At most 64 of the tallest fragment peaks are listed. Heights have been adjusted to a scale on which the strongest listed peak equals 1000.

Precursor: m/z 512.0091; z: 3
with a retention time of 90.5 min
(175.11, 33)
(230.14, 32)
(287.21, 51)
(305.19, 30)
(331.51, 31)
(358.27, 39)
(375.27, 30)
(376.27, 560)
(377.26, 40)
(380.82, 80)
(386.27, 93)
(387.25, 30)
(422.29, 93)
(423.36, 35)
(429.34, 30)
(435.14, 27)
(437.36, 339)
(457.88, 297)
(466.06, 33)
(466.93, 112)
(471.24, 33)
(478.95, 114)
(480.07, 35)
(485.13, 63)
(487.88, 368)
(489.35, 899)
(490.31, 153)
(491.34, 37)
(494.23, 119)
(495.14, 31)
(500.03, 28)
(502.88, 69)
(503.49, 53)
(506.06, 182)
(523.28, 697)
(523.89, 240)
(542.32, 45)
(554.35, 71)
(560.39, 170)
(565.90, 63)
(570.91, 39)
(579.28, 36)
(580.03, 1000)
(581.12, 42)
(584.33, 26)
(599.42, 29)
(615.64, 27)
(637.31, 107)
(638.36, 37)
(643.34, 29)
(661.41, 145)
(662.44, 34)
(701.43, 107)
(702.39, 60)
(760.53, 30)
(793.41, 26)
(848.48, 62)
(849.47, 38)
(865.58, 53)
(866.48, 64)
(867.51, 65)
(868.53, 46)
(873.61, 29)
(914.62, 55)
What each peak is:
- y1-H2O+, 358.27
- y1+, 376.27
- y1+ isotope, 377.26
- b5++, 380.82
- b6++, 437.36
- b7-H2O++, 478.95
- b7++, 487.88
- y2+, 489.35
- y2+ isotope, 490.31
- parent-H2O+++, 506.06
- b8++, 523.28
- y3+, 560.39
- b9++, 580.03
- y4+, 661.41
- y4+ isotope, 662.44
- b5+, 760.53
- b6+, 873.61
What it could be:
#1 K[TMT6plex]IAFAITAIK[TMT6plex] - 75%
#2 [TMT6plex]-KIAFAITAIK[TMT6plex] - 20%
Organism: Homo sapiens
Precursor neutral mass: 1533.005 Da

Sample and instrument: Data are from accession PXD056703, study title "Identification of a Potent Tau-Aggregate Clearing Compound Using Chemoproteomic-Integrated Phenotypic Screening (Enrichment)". The origin of the sample is Homo sapiens. Live SH-SY5Y cells treated with probe (5 µM) ± competitor (25 µM) 30 min; lysis, CuAAC click to biotin-azide, MeOH/CHCl3 precipitation, reduction/alkylation, streptavidin enrichment, on-bead trypsin digestion, TMT labelling, fractionation; Orbitrap Fusion Lumos. Digest: trypsin. The instrument in this experiment was Orbitrap Fusion Lumos; ions were fragmented by CID. Fragment tolerance: 0.5 m/z.